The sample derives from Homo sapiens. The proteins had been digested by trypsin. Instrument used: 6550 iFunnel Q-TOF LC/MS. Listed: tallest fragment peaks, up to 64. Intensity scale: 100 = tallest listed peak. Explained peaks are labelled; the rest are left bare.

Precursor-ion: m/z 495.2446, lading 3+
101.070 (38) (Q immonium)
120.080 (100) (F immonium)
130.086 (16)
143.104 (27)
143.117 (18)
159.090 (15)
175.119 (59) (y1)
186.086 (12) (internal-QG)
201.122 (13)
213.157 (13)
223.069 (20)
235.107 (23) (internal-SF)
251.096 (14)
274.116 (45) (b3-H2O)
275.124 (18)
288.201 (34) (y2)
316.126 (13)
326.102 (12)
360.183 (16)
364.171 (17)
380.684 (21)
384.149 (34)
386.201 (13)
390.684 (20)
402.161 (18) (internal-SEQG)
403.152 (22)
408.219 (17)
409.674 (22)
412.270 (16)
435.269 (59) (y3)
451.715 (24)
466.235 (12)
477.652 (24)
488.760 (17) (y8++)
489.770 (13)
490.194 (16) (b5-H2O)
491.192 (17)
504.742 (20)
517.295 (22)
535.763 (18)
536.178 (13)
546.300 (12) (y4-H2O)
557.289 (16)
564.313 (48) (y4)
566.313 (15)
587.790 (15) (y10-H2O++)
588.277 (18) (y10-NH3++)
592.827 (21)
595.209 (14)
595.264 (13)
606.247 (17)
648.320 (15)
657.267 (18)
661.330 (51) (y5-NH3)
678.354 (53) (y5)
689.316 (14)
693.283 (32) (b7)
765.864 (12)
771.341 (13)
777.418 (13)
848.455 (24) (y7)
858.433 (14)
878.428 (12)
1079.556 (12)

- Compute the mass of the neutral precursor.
  1482.712 Da, which is the difference m/z − 1.00728 multiplied by 3.

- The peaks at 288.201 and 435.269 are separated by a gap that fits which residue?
  Observed 147.068, residue mass 147.068, matched to phenylalanine (F).

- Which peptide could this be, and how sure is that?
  {"GSFSEQGINEFLR": "confident, 99%"}

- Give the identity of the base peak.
  The peak at m/z 120.080 is the ion F immonium, which here means the immonium ion of phenylalanine.

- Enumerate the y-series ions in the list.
  y1, y2, y3, y4, y5, y7 and y8.

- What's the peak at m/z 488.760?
  That peak, m/z 488.760, is y8++: the last 8 residues (QGINEFLR), charge 2+.

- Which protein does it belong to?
  Protein disulfide-isomerase A6 (PDIA6, Q15084), residues 374 to 386.